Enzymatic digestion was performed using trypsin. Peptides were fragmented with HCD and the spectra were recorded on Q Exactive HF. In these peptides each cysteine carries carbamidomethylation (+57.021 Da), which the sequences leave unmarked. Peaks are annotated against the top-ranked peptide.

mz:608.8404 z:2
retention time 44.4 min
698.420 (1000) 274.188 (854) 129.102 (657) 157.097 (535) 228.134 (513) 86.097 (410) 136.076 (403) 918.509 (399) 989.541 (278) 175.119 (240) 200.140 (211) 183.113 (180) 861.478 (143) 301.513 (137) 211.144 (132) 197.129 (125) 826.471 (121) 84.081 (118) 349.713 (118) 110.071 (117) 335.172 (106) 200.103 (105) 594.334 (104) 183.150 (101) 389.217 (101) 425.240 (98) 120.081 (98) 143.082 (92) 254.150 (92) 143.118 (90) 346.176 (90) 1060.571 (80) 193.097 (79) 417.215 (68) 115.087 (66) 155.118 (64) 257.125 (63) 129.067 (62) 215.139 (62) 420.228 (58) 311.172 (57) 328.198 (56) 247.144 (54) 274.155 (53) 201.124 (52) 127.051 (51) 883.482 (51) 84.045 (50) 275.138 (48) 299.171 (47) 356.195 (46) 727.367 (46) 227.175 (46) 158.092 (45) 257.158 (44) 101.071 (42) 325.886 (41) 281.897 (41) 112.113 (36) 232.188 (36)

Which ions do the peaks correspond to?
[(698.42, "y6"), (274.19, "y2"), (129.10, "a2"), (157.10, "b2"), (228.13, "b3"), (86.10, "imm(L/I)"), (136.08, "imm(Y)"), (918.51, "y8"), (989.54, "y9"), (175.12, "y1"), (200.14, "a3"), (861.48, "y7"), (211.14, "internal PL"), (349.71, "y6(2+)"), (200.10, "internal AAG"), (183.15, "internal PL-CO"), (389.22, "y3"), (425.24, "internal PLVD"), (143.08, "internal AA"), (1060.57, "y10"), (115.09, "internal AA-CO"), (129.07, "internal AG"), (328.20, "a5"), (299.17, "b4"), (356.20, "b5"), (158.09, "y1-NH3"), (257.16, "y2-NH3"), (101.07, "internal AG-CO")]

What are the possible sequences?
GVAAGYPLVDVR
Confidence: almost certain, 99%

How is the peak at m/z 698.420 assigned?
Identity of m/z 698.420: y6 - the last 6 residues (PLVDVR), charge 1+.

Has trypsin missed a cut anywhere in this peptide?
None were missed.

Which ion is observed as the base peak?
That's y6 at m/z 698.420, in other words the last 6 residues (PLVDVR), charge 1+.